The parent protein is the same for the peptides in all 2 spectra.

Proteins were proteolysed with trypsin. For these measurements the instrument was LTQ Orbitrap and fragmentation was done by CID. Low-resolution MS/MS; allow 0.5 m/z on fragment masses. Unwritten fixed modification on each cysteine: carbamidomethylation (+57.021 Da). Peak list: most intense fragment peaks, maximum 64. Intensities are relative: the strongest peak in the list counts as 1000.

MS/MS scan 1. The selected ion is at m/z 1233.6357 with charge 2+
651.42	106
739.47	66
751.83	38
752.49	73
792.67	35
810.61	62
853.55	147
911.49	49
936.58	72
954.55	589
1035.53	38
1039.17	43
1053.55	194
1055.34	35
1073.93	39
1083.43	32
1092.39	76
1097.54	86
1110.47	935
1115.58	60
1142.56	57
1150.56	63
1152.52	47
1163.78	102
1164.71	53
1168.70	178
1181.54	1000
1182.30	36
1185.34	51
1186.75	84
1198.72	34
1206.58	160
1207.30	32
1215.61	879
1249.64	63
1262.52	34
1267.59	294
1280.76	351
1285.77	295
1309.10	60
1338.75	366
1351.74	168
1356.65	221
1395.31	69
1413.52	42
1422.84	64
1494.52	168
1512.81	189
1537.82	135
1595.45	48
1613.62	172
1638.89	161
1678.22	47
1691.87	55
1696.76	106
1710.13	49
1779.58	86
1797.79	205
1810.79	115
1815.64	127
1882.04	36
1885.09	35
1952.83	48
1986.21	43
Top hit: LTSVIAATATDAAVAGVTTTSTDNSK
ID confidence: very strong
Runners-up: nothing close
Fragment matches: 651.42 is y6 | 739.47 is b8-H2O | 752.49 is y7 | 810.61 is b9-H2O | 853.55 is y8 | 911.49 is b10-H2O | 936.58 is y9-H2O | 954.55 is y9 | 1035.53 is y10-H2O | 1053.55 is y10 | 1097.54 is b12-H2O | 1110.47 is y11 | 1115.58 is b12 | 1168.70 is b13-H2O | 1181.54 is y12 | 1186.75 is b13 | 1267.59 is b14-H2O | 1280.76 is y13 | 1285.77 is b14 | 1338.75 is b15-H2O | 1351.74 is y14 | 1356.65 is b15 | 1422.84 is y15 | 1512.81 is b17 | 1537.82 is y16 | 1638.89 is y17 | 1691.87 is y18-H2O | 1810.79 is y19 | 1882.04 is y20 | 1885.09 is b21-H2O | 1952.83 is y21 | 1986.21 is b22-H2O

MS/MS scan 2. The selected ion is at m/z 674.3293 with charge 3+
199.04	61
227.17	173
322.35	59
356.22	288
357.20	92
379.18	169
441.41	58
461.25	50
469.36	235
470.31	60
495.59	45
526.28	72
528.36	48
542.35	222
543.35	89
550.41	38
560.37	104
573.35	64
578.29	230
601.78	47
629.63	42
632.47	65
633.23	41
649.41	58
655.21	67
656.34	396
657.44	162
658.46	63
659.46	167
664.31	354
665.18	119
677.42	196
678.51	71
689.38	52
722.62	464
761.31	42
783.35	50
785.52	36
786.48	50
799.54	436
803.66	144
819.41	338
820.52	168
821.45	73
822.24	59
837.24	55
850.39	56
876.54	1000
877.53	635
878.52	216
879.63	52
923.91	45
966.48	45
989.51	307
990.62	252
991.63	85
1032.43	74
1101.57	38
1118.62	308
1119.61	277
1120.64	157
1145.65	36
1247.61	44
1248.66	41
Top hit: VSDLYVPEELGYNYGFR
ID confidence: very strong
Runners-up: nothing close
Fragment matches: 322.35 is y2 | 379.18 is y3 | 542.35 is y4 | 543.35 is y4 isotope | 573.35 is b10 2+ | 578.29 is b5 | 601.78 is b11 2+ | 649.41 is a6 | 656.34 is y5 | 657.44 is y5 isotope | 659.46 is b6-H2O | 677.42 is b6 | 678.51 is b6 isotope | 722.62 is y12 2+ | 803.66 is y13 2+ | 819.41 is y6 | 820.52 is y6 isotope | 850.39 is b15 2+ | 876.54 is y7 | 877.53 is y7 isotope | 923.91 is b16 2+ | 989.51 is y8 | 1032.43 is b9 | 1101.57 is y9-NH3 | 1118.62 is y9 | 1119.61 is y9 isotope | 1145.65 is b10 | 1247.61 is y10 | 1248.66 is y10 isotope

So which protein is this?
Tyrosinase (GGE66_006743, A0A7W7E3W6, Rhizobium leguminosarum).

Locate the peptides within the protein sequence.
VSDLYVPEELGYNYGFR (285-301), LTSVIAATATDAAVAGVTTTSTDNSK (320-345).

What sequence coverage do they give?
Together they cover 43 out of 503 residues (9%).